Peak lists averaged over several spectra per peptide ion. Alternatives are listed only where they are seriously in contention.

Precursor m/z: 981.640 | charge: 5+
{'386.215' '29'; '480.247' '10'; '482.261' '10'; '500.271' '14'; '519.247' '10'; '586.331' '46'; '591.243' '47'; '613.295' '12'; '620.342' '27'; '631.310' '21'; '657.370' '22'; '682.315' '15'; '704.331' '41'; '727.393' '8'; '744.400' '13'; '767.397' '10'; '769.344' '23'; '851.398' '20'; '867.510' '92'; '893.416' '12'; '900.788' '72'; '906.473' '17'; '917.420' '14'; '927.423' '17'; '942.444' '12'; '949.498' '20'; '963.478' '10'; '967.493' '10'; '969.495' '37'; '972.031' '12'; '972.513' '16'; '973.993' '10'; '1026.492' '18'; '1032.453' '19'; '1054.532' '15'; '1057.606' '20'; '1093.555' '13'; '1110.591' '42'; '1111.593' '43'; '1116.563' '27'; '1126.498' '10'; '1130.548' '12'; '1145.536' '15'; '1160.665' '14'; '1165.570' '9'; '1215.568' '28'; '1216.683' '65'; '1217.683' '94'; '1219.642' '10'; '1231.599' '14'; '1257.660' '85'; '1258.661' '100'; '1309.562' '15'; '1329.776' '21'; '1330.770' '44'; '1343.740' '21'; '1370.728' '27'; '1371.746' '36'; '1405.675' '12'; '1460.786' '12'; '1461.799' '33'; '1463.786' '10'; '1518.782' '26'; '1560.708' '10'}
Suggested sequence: FQTTEYPTYKHDTSDYGFSYGAGLQFNPMENVALDFSYEQSR
Reliability: uncertain
Ions assigned:
1215.568  y10
769.344  y6
682.315  y5
893.416  y15^2
519.247  y4
1126.498  y9-H2O

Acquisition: The biological material was derived from Escherichia coli. The fragmentation method was HCD.